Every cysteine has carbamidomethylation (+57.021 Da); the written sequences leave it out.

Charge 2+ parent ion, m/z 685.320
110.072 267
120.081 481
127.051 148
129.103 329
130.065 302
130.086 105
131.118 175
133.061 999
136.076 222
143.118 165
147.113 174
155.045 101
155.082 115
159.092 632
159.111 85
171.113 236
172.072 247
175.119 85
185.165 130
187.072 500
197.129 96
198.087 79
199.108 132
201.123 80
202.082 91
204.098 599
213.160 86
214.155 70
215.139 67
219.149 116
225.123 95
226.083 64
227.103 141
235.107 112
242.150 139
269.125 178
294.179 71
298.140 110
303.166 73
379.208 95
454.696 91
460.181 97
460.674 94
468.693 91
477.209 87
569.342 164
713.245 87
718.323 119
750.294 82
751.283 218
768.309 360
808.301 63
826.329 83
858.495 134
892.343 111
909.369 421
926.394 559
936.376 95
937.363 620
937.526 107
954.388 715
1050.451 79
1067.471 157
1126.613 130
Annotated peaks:
m/z 133.06: y1 +N
m/z 204.10: y2 +A
m/z 303.17: y3 +V
m/z 242.15: b2 +QL
m/z 379.21: b3 +H
m/z 768.31: b6 +DCN
m/z 954.39: b7 +W
m/z 1067.47: b8 +I
m/z 187.07: y2-NH3
m/z 225.12: b2-NH3
m/z 477.21: b4-NH3
m/z 750.29: b6-H2O
m/z 751.28: b6-NH3
m/z 936.38: b7-H2O
m/z 937.36: b7-NH3
m/z 468.69: b7-H2O++
m/z 1050.45: b8-NH3
m/z 214.16: a2
m/z 926.39: a7
m/z 143.12: internal VA-CO
m/z 171.11: internal VA
m/z 185.17: internal IV-CO
m/z 213.16: internal IV
m/z 110.07: Imm-H
m/z 159.09: Imm-W
Peptide candidates:
- QLHDCNWIVAN - secure
PTMs: only the fixed ones | Chemical formula: C59H88N18O18S | Calculated mass: 1368.6245 Da | Matched intensity: 56% | Bonds covered: 7 of 10 | Specificity: one end was not made by the enzyme

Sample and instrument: The study covers Spodoptera frugiperda and Trichoplusia ni. Conditions of this sample: strain: Sf21; material: cells; extract: tryptic peptides, high pH reversed-phase prefractionated; method: MaxQuant Andromeda peak list, HCD FTMS. Enzymatic digestion was performed using trypsin. These are deconvoluted peaks, so an ion of higher charge, the precursor included, can appear at its 1+ m/z.